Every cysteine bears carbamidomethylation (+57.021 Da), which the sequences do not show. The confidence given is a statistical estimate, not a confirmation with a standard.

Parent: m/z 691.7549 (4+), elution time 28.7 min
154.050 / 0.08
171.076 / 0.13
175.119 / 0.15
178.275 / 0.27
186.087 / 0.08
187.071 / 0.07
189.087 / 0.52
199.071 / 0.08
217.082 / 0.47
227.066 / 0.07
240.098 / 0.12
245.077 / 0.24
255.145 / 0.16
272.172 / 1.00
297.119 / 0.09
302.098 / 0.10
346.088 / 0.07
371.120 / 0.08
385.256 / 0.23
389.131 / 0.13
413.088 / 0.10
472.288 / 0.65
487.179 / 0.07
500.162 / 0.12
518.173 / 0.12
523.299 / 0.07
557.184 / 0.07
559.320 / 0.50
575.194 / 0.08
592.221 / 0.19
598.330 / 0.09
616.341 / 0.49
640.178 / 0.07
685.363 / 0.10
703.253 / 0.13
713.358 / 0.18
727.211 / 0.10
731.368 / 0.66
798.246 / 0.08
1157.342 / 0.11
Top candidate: SEGDEGQADEDEQQDDDM(ox)NGSSLPR + an aluminium ion in place of three protons (+23.958 Da) (site open)
Est. probability: 90%
Could also be: n/a
Observed mass: 2762.990 Da
Peak annotations:
| m/z | ion |
|---|---|
| 175.119 | y(1) |
| 272.172 | y(2) |
| 385.256 | y(3) |
| 472.288 | y(4) |
| 559.320 | y(5) |
| 616.341 | y(6) |
| 217.082 | b(2) |
| 389.131 | b(4) |
| 518.173 | b(5) |
| 575.194 | b(6) |
| 703.253 | b(7) |
| 1157.342 | b(11) |
| 255.145 | y(2)-NH3 |
| 598.330 | y(6)-H2O |
| 713.358 | y(7)-NH3 |
| 199.071 | b(2)-H2O |
| 371.120 | b(4)-H2O |
| 500.162 | b(5)-H2O |
| 557.184 | b(6)-H2O |
| 189.087 | a(2) |
| 186.087 | int(GQ) |
| 187.071 | int(EG) |
| 227.066 | int(DE-H2O) |
| 245.077 | int(DE) |
| 302.098 | int(EGD) |
| 346.088 | int(DDD) |
| 487.179 | int(QQDD) |

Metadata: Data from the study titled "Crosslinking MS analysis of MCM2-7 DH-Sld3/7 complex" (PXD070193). The origin of the sample is Saccharomyces cerevisiae. Sample conditions: run type: fraction series; material: purified MCM2-7 double hexamer-Sld3/Sld7 protein complex; treatment: BS3 crosslinking; dose: 5 mM BS3; extract: tryptic peptides, size exclusion enriched crosslinked peptides; fraction: SEC fraction 9. Proteolysis was carried out with trypsin. What were the spectra measured on? Orbitrap Fusion Lumos.